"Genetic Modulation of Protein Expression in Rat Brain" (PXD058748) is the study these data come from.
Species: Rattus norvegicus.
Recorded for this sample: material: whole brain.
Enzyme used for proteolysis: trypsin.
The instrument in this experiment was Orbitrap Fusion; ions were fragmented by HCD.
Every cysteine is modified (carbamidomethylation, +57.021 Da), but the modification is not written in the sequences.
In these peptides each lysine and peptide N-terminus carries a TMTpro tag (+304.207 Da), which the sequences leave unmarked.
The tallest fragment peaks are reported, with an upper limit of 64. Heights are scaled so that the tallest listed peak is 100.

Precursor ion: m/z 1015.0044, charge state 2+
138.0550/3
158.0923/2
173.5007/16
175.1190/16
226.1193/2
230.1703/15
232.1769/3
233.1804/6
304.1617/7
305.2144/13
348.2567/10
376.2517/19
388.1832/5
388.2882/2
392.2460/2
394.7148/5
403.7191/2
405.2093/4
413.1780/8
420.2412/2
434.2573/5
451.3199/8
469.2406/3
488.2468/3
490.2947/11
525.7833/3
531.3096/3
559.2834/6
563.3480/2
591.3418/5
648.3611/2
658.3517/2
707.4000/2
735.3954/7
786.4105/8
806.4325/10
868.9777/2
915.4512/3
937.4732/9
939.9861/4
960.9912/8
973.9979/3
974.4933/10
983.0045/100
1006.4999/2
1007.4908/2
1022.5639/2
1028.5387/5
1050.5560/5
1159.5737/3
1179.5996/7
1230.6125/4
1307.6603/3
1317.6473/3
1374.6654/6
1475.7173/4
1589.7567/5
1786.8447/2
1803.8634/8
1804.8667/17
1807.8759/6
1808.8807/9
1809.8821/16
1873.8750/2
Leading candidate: ANTGSAMLEQVAM[Oxidation]TER (confidence 99%)
Modifications: oxidation on M13; Formula: C76[13C]7H142N22[15N]2O30S2; Calculated mass: 2027.9941 Da; Precursor mass error: +0.1 ppm; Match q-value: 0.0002; Protein: Synapsin-3 (Syn3, O70441); Precursor neutral mass: 2027.994 Da
Interpreted peaks: 175.1190 y_1 | 304.1617 y_2 | 405.2093 y_3 | 376.2517 b_1 | 490.2947 b_2 | 591.3418 b_3 | 648.3611 b_4 | 735.3954 b_5 | 806.4325 b_6 | 937.4732 b_7 | 1050.5560 b_8 | 1179.5996 b_9 | 1307.6603 b_10 | 158.0923 y_1-NH3 | 388.1832 y_3-NH3 | 488.2468 y_4-CH4SO | 559.2834 y_5-CH4SO | 658.3517 y_6-CH4SO | 786.4105 y_7-CH4SO | 915.4512 y_8-CH4SO | 1028.5387 y_9-CH4SO | 1159.5737 y_10-CH4SO | 1230.6125 y_11-CH4SO | 1317.6473 y_12-CH4SO | 1374.6654 y_13-CH4SO | 1475.7173 y_14-CH4SO | 1589.7567 y_15-CH4SO | 348.2567 a_1 | 563.3480 a_3 | 707.4000 a_5 | 1022.5639 a_8 | 983.0045 parent-CH4SO++ | 1006.4999 parent-NH3++ | 305.2144 intact tag